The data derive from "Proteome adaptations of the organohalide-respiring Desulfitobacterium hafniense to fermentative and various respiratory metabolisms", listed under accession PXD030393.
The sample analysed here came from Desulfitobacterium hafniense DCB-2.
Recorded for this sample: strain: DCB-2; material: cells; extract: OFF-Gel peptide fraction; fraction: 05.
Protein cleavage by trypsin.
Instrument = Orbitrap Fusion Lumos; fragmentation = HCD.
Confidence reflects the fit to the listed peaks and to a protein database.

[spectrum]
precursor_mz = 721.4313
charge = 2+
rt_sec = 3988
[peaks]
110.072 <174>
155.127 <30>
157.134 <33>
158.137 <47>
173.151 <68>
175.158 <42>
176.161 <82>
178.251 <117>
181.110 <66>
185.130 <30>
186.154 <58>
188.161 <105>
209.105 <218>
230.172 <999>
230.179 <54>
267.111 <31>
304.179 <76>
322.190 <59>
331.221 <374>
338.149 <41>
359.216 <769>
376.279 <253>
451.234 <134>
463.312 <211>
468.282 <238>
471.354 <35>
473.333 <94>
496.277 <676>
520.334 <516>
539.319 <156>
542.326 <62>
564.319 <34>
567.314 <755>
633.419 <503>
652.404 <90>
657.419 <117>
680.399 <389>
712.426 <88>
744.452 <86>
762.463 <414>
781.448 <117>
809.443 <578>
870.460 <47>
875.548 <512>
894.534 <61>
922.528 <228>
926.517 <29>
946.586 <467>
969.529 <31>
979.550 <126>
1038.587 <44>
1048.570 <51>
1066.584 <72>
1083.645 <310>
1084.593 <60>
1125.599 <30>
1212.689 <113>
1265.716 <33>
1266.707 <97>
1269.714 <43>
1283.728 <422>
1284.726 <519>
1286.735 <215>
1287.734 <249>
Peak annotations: 110.07 H immonium | 157.13 int AL-CO | 181.11 int HA-CO | 185.13 int AL | 209.11 int HA | 230.17 cleaved tag | 322.19 int HAL | 331.22 a1 | 359.22 b1 | 376.28 y1 | 451.23 int HALE | 463.31 y2 | 468.28 a2 | 496.28 b2 | 520.33 y3 | 539.32 a3 | 542.33 y8²⁺ | 567.31 b3 | 633.42 y4 | 652.40 a4 | 680.40 b4 | 712.43 precursor-H2O²⁺ | 744.45 y5-H2O | 762.46 y5 | 781.45 a5 | 809.44 b5 | 875.55 y6 | 894.53 a6 | 922.53 b6 | 946.59 y7 | 979.55 b7 | 1038.59 a8 | 1048.57 b8-H2O | 1066.58 b8 | 1083.65 y8
Sequence: (+229.16)-EHALELGSK(+229.16)
Match confidence: confident, 99%
Theoretical neutral mass: 1440.8342 Da
Mass error: +9.6 ppm
Intensity explained: 77%
Species: Desulfitobacterium hafniense